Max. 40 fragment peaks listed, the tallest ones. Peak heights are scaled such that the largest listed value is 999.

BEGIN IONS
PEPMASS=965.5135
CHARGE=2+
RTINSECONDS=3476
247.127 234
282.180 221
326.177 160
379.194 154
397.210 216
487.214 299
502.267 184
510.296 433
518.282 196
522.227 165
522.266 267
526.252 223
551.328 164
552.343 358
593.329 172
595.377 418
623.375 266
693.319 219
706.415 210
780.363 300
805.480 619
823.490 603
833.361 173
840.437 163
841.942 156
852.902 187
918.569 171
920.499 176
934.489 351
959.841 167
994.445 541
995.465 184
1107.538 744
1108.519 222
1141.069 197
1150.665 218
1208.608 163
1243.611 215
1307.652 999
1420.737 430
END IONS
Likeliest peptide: APLDLITVLDVSGSMDGVK (good)
Formula: C84H144N20O29S
Precursor mass error: -0.2 ppm
Explained intensity: 59%
Measured neutral mass: 1929.012 Da
Residues the ladder does not order: A1-L3, T7-V8, D10-V11, G13-K19
Matched peaks:
282.180,b3
379.194,b4-H2O
397.210,b4
510.296,b5
595.377,a6
623.375,b6
693.319,y7
706.415,b7-H2O
780.363,y8
805.480,b8-H2O
823.490,b8
918.569,b9-H2O
994.445,y10
1107.538,y11
1150.665,b11
1307.652,y13
1420.737,y14

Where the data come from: Sample origin: Arabidopsis thaliana. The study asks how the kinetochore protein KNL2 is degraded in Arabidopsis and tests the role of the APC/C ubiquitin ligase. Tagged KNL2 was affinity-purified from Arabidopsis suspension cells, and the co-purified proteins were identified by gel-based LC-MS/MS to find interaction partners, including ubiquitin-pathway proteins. Sample conditions: extract: IgG bead affinity purification, in-gel tryptic digest. Proteins were subjected to digestion with trypsin. The experiment used maXis as its mass spectrometer.